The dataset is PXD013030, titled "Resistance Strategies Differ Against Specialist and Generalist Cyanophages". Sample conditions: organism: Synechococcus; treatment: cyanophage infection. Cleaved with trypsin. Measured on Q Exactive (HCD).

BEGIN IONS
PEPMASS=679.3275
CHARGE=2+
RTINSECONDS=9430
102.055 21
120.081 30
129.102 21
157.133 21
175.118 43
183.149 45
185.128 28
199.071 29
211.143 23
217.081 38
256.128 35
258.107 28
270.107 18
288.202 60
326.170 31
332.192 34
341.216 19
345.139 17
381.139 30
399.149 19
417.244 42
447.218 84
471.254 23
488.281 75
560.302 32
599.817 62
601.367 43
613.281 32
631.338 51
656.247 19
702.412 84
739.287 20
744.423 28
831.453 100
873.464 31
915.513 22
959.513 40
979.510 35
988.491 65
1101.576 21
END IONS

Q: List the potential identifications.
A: [Gln->pyro-Glu]-QASEQETLAELR
Certainty: 0.90

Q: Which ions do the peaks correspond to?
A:
ion	m/z
y1+	175.118
y2+	288.202
y3+	417.244
y4+	488.281
y5+	601.367
y6+	702.412
y7+	831.453
y8+	959.513
b3+	270.107
b4+	399.149
b6+	656.247
y4-NH3+	471.254
b4-H2O+	381.139
b7-H2O+	739.287
internal-LA-CO	157.133
internal-LA	185.128
internal-SE-H2O	199.071
internal-SE	217.081
internal-EQ	258.107
internal-SEQ	345.139
imm E	102.055